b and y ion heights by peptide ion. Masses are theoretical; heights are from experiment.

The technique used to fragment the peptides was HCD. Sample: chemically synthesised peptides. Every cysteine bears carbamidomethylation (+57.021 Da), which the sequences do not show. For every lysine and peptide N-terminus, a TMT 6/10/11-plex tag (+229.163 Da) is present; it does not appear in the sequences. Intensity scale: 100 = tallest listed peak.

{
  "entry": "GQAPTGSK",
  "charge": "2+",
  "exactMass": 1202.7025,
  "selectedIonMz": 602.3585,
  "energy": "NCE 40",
  "productMz": [287.192,359.718,376.276,415.250,463.308,486.287,520.329,621.377,684.388,718.430,741.409,789.467,828.441,917.525],
  "y": [21,7,23,64,8,59,18,10,5,100,6,27,7,4],
  "ann": ["b1","y5^2+","y1","b2","y2","b3","y3","y4","b5","y5","b6","y6","b7","y7"]
}

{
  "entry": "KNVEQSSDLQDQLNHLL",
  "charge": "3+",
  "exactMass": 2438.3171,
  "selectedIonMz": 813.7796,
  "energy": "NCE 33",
  "productMz": [245.186,294.218,351.239,382.245,400.773,465.295,496.288,529.324,572.840,587.428,616.356,673.869,730.411,737.430,794.441,851.954,852.457,915.984,972.526,1029.547],
  "y": [6,6,7,30,14,29,7,33,14,12,13,100,36,7,37,89,94,65,27,31],
  "ann": ["y2","b1^2+","b2^2+","y3","b3^2+","b4^2+","y4","b5^2+","b6^2+","b1","b7^2+","b8^2+","b9^2+","y6","b10^2+","b11^2+","y7","b12^2+","b13^2+","b14^2+"]
}

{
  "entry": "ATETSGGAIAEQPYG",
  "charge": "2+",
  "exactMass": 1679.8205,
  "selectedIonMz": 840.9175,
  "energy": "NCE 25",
  "productMz": [239.103,336.155,464.214,531.298,632.345,664.294,719.377,776.399,833.420,904.457,1017.541,1088.578,1217.621,1345.680],
  "y": [15,100,6,2,3,1,3,7,5,29,29,15,21,57],
  "ann": ["y2","y3","y4","b3","b4","y6","b5","b6","b7","b8","b9","b10","b11","b12"]
}